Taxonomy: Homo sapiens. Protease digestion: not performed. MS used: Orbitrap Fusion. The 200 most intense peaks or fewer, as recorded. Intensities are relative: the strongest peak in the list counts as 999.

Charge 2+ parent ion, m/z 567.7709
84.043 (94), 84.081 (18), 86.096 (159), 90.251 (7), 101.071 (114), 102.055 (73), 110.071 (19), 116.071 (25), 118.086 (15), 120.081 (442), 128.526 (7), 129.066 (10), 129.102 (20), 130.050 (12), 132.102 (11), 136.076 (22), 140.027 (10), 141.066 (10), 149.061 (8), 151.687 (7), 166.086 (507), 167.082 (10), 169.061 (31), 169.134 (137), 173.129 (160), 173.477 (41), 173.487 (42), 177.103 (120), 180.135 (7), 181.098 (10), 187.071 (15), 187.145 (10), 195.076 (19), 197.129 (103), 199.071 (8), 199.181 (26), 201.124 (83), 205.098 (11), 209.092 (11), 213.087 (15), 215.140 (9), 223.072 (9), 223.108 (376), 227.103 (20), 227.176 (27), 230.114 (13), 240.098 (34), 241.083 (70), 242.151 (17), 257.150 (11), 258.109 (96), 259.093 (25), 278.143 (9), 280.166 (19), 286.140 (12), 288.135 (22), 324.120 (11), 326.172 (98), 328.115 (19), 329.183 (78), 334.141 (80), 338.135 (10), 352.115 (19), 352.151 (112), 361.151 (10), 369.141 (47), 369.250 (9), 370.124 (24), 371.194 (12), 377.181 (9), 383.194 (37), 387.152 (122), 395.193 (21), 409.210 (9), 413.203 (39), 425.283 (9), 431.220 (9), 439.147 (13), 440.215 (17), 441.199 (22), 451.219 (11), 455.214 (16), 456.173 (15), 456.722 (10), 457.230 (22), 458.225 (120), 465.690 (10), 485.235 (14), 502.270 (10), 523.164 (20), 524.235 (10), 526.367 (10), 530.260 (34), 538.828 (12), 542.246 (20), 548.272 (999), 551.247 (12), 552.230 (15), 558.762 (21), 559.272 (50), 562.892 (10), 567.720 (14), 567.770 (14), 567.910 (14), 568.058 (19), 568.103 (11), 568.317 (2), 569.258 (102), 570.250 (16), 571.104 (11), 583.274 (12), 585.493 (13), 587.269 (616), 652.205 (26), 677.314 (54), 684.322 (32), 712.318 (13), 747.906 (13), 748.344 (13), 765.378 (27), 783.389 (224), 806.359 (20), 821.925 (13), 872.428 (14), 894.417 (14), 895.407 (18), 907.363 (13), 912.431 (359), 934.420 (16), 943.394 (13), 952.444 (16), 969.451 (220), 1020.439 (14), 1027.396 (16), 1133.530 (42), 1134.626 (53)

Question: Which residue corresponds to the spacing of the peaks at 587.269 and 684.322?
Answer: Observed 97.053, residue mass 97.053, matched to proline (P).

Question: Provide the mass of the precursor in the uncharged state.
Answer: Multiplying (m/z − 1.00728) by 2 gives a neutral mass of 1133.527 Da.

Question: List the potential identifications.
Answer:
* SLQEEPVEGF, 0.99

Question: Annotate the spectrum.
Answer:
- 166.086: y(1)
- 223.108: y(2)
- 352.151: y(3)
- 451.219: y(4)
- 548.272: y(5)
- 677.314: y(6)
- 806.359: y(7)
- 934.420: y(8)
- 201.124: b(2)
- 329.183: b(3)
- 458.225: b(4)
- 587.269: b(5)
- 684.322: b(6)
- 783.389: b(7)
- 912.431: b(8)
- 969.451: b(9)
- 205.098: y(2)-H2O
- 334.141: y(3)-H2O
- 530.260: y(5)-H2O
- 440.215: b(4)-H2O
- 441.199: b(4)-NH3
- 765.378: b(7)-H2O
- 894.417: b(8)-H2O
- 895.407: b(8)-NH3
- 173.129: a(2)
- 559.272: a(5)
- 558.762: precursor-H2O^2+
- 567.770: precursor^2+
- 169.061: internal EG-H2O
- 169.134: internal PV-CO
- 187.071: internal EG
- 197.129: internal PV
- 209.092: internal EP-H2O
- 227.103: internal EP
- 230.114: internal QE-CO
- 240.098: internal QE-H2O
- 241.083: internal EE-H2O
- 242.151: internal LQ
- 258.109: internal QE
- 259.093: internal EE
- 286.140: internal VEG
- 326.172: internal EPV
- 369.141: internal QEE-H2O
- 371.194: internal LQE
- 383.194: internal PVEG
- 387.152: internal QEE
- 455.214: internal EEPV
- 84.043: Imm-E-H2O
- 86.096: Imm-L/I
- 101.071: Imm-Q
- 102.055: Imm-E
- 120.081: Imm-F

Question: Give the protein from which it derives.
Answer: Ubiquitin-conjugating enzyme E2 R2 (UBE2R2, Q712K3), residues 19 to 28.

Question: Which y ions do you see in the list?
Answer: y1, y2, y3, y4, y5, y6, y7 and y8.